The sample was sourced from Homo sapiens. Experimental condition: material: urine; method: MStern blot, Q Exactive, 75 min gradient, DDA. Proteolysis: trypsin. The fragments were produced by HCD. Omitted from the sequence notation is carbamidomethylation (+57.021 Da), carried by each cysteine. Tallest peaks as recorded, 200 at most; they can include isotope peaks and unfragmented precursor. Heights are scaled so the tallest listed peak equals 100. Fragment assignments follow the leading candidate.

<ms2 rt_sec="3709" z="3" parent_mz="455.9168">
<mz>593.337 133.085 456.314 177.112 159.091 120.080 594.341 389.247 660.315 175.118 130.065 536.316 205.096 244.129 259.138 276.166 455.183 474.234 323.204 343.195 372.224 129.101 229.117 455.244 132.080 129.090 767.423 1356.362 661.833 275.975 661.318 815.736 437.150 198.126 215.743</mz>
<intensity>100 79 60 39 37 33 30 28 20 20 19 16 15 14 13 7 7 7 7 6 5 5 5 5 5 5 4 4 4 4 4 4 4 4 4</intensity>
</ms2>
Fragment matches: 120.080 = Imm-F, 159.091 = Imm-W, 175.118 = y1+, 205.096 = int. GF, 244.129 = b2+, 259.138 = y2-NH3+, 276.166 = y2+, 343.195 = b3+, 372.224 = y3-NH3+, 389.247 = y3+, 474.234 = b4+, 536.316 = y4+, 593.337 = y5+, 594.341 = y5+ iso1, 660.315 = b5+, 661.318 = b5+ iso1
First choice: KDVMWIGFLTR
Probability correct: 0.99
Lower-ranked matches: -
PTMs: none
Error: +0.8 ppm
Explained intensity: 57%
Taxon: Homo sapiens
Observed mass: 1364.729 Da